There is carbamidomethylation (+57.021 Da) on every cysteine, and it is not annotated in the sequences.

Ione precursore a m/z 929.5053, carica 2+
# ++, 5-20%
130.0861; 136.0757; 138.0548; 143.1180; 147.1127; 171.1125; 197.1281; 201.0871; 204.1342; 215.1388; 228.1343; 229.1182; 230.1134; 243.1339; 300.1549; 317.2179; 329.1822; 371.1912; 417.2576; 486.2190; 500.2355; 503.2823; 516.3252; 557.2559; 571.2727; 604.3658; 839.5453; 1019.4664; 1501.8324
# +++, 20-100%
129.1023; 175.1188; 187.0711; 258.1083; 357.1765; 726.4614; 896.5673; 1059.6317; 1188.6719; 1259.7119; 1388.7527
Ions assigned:
- 136.0757: immonium Y
- 143.1180: a2
- 171.1125: b2
- 175.1188: y1
- 187.0711: GE internal
- 201.0871: EA internal
- 215.1388: EI-CO internal
- 228.1343: b3
- 243.1339: EI internal
- 258.1083: AGE internal
- 300.1549: GEI internal
- 329.1822: a4
- 357.1765: b4
- 371.1912: AGEI internal
- 417.2576: y3
- 516.3252: y4
- 726.4614: y6
- 839.5453: y7
- 896.5673: y8
- 1019.4664: b10
- 1059.6317: y9
- 1188.6719: y10
- 1259.7119: y11
- 1388.7527: y12
- 1501.8324: y13
Shortlist:
1. VAGEIEAEYGIPIVNKR (confidence 99%)
Modified residues: none; Chemical formula: C83H136N22O26; Intensity explained: 80%; Bond coverage: 13 of 16; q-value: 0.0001; Observed mass: 1856.996 Da

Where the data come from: Sample source (organism): Roseburia intestinalis L1-82. Sample conditions: strain: L1-82; genome: PRJNA30005; medium: YCFA with 0.5% glucose; time: mid-exponential phase. Enzyme: trypsin. How were the spectra acquired? On Q Exactive, using HCD.